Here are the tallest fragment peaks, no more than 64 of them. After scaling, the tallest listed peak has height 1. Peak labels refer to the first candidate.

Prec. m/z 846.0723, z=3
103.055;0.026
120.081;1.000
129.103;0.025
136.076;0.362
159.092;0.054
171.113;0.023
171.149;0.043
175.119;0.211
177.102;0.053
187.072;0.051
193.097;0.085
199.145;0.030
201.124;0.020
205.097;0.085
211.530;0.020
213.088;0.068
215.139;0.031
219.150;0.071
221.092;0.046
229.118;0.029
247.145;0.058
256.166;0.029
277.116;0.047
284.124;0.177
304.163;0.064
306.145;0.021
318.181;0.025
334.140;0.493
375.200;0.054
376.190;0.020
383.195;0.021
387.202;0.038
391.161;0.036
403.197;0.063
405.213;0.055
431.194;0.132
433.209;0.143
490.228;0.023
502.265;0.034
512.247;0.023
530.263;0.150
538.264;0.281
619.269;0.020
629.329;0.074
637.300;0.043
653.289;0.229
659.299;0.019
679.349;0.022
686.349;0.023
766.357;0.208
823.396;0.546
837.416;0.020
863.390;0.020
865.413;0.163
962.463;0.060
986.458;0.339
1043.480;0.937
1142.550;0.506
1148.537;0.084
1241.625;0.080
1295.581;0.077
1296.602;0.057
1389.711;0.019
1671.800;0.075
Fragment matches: {"120.081": "imm. F", "136.076": "imm. Y", "171.113": "internal-GL", "171.149": "internal-VV-28", "175.119": "y1", "177.102": "internal-GF-28", "187.072": "b2", "193.097": "internal-GY-28", "199.145": "internal-VV", "201.124": "internal-EV-28", "205.097": "internal-GF", "213.088": "internal-PD", "219.150": "internal-FV-28", "221.092": "internal-GY", "229.118": "internal-EV", "247.145": "internal-FV", "256.166": "internal-VVG", "284.124": "internal-PDA", "304.163": "y2", "306.145": "a3", "318.181": "internal-AFV", "334.140": "b3", "375.200": "y3", "376.190": "internal-FEV", "383.195": "internal-VPDA", "403.197": "y7-18^2", "405.213": "a4", "431.194": "internal-PDAF", "433.209": "b4", "490.228": "b5", "530.263": "internal-PDAFV", "538.264": "y4", "629.329": "internal-PDAFVV", "637.300": "b6", "653.289": "y5", "823.396": "y7", "837.416": "a8", "865.413": "b8", "962.463": "b9", "986.458": "y8", "1043.480": "y9", "1142.550": "y10", "1148.537": "b11", "1241.625": "y11", "1671.800": "y15"}
Sequence: ADFVGFEVPDAFVVGYGLDYAER
Certainty: near certain, 99%
Modified residues: none; Calculated mass: 2535.1958 Da; Explained intensity: 90%; Backbone bonds with an ion: 18 of 22; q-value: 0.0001; From protein: Hypoxanthine-guanine phosphoribosyltransferase (hprT, P37472); Position in protein: 141-163; Species: Bacillus subtilis; Residues the ladder does not order: A1-D2, E7-V8, D10-A11, G17-L18

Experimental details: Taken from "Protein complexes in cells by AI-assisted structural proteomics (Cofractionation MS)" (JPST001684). The sample was taken from Bacillus subtilis subsp. subtilis str. 168. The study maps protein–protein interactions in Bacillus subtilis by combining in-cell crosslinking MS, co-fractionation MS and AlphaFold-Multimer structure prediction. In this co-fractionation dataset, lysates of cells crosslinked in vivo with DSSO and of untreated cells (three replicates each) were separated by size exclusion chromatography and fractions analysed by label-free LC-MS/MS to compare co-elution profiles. Recorded for this sample: strain: 168. Digestion was done with trypsin. The data come from Q Exactive.